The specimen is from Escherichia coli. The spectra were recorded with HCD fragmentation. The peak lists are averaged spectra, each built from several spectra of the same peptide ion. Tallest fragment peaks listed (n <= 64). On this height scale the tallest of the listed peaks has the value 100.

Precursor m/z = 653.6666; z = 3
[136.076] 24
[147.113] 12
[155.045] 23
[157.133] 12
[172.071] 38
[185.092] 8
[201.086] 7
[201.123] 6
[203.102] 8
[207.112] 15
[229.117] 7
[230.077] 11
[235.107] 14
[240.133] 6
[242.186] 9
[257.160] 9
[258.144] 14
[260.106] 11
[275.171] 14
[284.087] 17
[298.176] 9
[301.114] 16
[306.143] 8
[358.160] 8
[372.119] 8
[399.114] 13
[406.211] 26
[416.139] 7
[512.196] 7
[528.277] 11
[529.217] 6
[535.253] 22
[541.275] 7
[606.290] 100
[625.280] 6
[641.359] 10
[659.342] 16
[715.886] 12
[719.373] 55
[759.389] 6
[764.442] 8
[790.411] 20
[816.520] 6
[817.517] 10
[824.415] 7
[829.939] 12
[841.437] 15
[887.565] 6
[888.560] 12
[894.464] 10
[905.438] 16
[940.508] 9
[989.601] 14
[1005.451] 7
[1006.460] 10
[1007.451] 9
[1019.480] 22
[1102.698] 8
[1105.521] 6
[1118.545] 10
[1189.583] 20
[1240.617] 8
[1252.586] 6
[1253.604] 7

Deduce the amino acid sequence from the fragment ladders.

The precursor ion at m/z 653.6666 carries charge 3+, so its neutral mass is 1957.978 Da.

Stepping through the y ions from the C-terminus, beginning from water plus a proton (19.018):
y1 147.113: +128.095 = K
y2 275.171: +128.058 = Q
y3 406.211: +131.040 = M
y4 535.253: +129.042 = E
y5 606.290: +71.037 = A
y6 719.373: +113.083 = L/I
y7 790.411: +71.038 = A
y8 905.438: +115.027 = D
y9 1019.480: +114.042 = N
y10 1118.545: +99.065 = V
y11 1189.583: +71.038 = A
Beyond the last y ion, up to the whole peptide (MH+): 769.40 = an unresolved gap

Series: b; read from: N-terminus; start: a proton (1.007):
b2 172.071: +171.064 = perhaps G + N (order unknown)
b3 301.114: +129.043 = E
b4 416.139: +115.025 = D
b ion 841.437: +425.298 = an unresolved gap
b ion 940.508: +99.071 = V
b ion 1240.617: +300.109 = perhaps H + Y, or N + W (order unknown)

Across the two ladders, b 416.139 to the complement of y 1189.583: 354.27 = an unresolved gap

So far the sequence reads (171.064 Da)ED(354.27 Da)AVNDALAEMQK, with masses in place of the unread parts. Mass does not tell L from I, so L stands for either.

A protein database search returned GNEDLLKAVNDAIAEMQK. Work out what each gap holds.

The gap of 171.064 is GN, calculated 171.064.
The gap of 354.27 is LLK, calculated 354.263.
Whole peptide: calculated 1957.978 Da, measured 1957.978.

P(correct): 99%
Annotation:
  147.113 y1
  155.045 b2-NH3
  172.071 b2
  201.086 int AE
  201.123 int DL-CO
  229.117 int DL
  230.077 int ND
  242.186 int LK
  257.160 y2-H2O
  258.144 y2-NH3
  260.106 int MQ
  275.171 y2
  284.087 b3-NH3
  301.114 b3
  358.160 int EDL
  399.114 b4-NH3
  406.211 y3
  416.139 b4
  512.196 b5-NH3
  535.253 y4
  606.290 y5
  625.280 b6-NH3
  659.342 y12^2
  715.886 y13^2
  719.373 y6
  790.411 y7
  824.415 b8-NH3
  829.939 y15^2
  841.437 b8
  894.464 y16^2
  905.438 y8
  940.508 b9
  1019.480 y9
  1118.545 y10
  1189.583 y11
  1240.617 b12